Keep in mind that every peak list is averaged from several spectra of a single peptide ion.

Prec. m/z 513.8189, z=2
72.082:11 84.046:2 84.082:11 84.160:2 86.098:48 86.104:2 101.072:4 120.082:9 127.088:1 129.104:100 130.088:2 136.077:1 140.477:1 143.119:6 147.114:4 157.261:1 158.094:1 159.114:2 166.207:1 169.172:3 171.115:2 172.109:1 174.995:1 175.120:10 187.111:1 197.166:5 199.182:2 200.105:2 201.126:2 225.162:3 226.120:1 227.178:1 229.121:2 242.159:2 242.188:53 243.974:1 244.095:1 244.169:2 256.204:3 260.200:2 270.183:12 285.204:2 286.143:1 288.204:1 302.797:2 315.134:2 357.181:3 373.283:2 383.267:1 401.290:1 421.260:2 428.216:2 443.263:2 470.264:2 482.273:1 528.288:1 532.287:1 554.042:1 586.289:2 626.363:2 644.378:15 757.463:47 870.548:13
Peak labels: 175.120 is y1 +R | 288.204 is y2 +L | 401.290 is y3 +L | 644.378 is y5 +EN | 757.463 is y6 +L | 870.548 is y7 +L | 270.183 is b2 +(cam)-VL | 383.267 is b3 +L | 158.094 is y1-NH3 | 129.104 is a1 | 242.188 is a2 | 199.182 is internal-LL-CO | 227.178 is internal-LL | 244.095 is internal-EN | 357.181 is internal-LEN | 470.264 is internal-LLEN | 72.082 is immonium V | 84.046 is immonium E-H2O | 86.098 is immonium L/I
Sequence: (cam)-VLLENLLR
Probability: 75%
Alternative assignments: (cam)-VILENLLR (prob. 20%)

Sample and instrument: Material from Escherichia coli was analysed. The fragments were produced by HCD.